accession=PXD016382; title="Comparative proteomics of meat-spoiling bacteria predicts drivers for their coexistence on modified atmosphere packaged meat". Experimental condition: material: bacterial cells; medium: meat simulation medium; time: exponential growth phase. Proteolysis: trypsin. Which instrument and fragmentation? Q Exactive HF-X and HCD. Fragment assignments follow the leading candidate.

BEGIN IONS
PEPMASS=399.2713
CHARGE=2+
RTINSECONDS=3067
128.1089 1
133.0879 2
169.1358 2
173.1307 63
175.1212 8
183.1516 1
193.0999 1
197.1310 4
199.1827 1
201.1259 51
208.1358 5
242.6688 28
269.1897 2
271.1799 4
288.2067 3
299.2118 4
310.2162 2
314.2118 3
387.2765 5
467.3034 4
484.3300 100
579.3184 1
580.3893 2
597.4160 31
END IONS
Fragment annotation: [(169.1358, "PV-CO internal"), (173.1307, "a2"), (175.1212, "y1"), (197.1310, "PV internal"), (201.1259, "b2"), (242.6688, "y4^2+"), (271.1799, "y2-NH3"), (288.2067, "y2"), (299.2118, "y5^2+"), (310.2162, "LPV internal"), (314.2118, "b3"), (387.2765, "y3"), (467.3034, "y4-NH3"), (484.3300, "y4"), (580.3893, "y5-NH3"), (597.4160, "y5")]
Candidate peptides:
* SLLPVIR - 0.99
Monoisotopic mass: 796.5171 Da
Mass error: +13.7 ppm
Explained intensity: 96%
Bonds covered: 5 of 6
Species: Leuconostoc gelidum
Neutral mass: 796.528 Da
Residues the ladder does not order: S1-L2